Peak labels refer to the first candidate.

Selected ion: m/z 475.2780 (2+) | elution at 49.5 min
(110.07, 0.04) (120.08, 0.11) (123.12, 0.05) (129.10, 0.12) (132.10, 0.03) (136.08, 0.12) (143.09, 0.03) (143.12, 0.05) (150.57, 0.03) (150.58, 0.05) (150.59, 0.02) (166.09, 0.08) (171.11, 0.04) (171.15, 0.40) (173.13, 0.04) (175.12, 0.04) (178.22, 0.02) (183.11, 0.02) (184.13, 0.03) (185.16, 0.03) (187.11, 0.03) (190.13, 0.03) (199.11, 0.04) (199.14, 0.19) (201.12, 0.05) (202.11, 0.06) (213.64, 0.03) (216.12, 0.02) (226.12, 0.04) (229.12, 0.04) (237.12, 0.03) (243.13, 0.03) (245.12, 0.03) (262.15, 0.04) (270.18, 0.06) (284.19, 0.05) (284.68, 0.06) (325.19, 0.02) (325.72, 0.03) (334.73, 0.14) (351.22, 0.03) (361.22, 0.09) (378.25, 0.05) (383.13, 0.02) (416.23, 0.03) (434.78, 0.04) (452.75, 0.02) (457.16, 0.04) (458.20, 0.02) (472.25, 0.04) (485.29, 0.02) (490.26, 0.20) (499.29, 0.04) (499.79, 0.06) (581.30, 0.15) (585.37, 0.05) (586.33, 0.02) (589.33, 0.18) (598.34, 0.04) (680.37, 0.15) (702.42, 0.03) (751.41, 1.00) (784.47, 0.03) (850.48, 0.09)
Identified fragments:
166.09,y(1)
237.12,y(2)
581.30,y(5)
680.37,y(6)
751.41,y(7)
850.48,y(8)
199.14,b(2)
270.18,b(3)
784.47,b(8)
171.15,a(2)
143.12,internal-VA-CO
171.11,internal-VA
187.11,internal-VS
416.23,internal-SRTA
120.08,immonium F
Call: VVAVSRTAF
Conf.: 0.99
Modified residues: none | Molecular formula: C43H72N12O12 | Monoisotopic mass: 948.5393 Da | Precursor error: +2.3 ppm | Share of listed intensity explained: 50% | Cleavages seen: 6 of 8 | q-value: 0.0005 | Protein match: Glycogen debranching enzyme (AGL, P35573)

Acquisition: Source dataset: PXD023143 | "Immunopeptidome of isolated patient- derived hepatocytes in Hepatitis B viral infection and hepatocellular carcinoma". Sample species: Homo sapiens. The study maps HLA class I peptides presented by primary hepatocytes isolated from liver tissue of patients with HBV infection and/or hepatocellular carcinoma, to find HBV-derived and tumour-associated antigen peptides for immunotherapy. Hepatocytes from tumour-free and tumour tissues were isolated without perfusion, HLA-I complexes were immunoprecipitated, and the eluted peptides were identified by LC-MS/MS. Experimental condition: extract: HLA-I bound peptides (immunoprecipitation). Digestion protocol: none (no protease). The instrument in this experiment was Orbitrap Fusion Lumos; ions were fragmented by HCD.